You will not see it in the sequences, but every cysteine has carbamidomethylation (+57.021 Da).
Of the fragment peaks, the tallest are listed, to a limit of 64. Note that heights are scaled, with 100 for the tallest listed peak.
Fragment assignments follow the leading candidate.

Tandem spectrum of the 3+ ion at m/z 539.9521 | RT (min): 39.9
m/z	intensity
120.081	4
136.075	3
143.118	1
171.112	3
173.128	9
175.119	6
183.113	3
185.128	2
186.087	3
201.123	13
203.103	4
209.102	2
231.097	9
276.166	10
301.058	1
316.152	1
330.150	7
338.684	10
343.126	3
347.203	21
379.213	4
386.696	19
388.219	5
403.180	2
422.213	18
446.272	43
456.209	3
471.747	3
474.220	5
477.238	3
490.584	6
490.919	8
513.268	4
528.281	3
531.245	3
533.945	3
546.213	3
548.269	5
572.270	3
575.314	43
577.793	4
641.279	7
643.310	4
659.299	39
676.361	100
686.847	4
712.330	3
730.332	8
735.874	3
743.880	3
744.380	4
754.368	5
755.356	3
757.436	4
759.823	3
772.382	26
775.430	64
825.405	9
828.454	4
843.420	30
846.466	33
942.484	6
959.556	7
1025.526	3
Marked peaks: 143.118 int(AV-CO), 171.112 int(AV), 173.128 a(2), 175.119 y(1), 183.113 b(2)-H2O, 185.128 int(LA), 186.087 int(GQ), 201.123 b(2), 203.103 int(TE-CO), 231.097 int(TE), 276.166 y(2), 316.152 b(3), 338.684 y(6)++, 347.203 y(3), 379.213 y(7)-H2O++, 388.219 y(7)++, 403.180 b(4), 446.272 y(4), 456.209 b(5)-H2O, 474.220 b(5), 531.245 b(6), 533.945 prec-H2O+++, 575.314 y(5), 659.299 b(7), 676.361 y(6), 743.880 y(15)-H2O++, 744.380 y(15)-H2O++ 13C, 754.368 b(8)-H2O, 755.356 b(8)-NH3, 772.382 b(8), 775.430 y(7), 825.405 b(9)-H2O, 828.454 y(8)-H2O, 843.420 b(9), 846.466 y(8), 942.484 b(10), 959.556 y(9), 1025.526 b(11)-H2O
Hits:
  ISDSAGQLAVTEVATR [confident]
Modified residues: none; Cleavages seen: 14 of 15; Protein's organism: Homo sapiens; Precursor neutral mass: 1616.834 Da

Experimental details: Biological source: Homo sapiens. Fragmentation mode: HCD.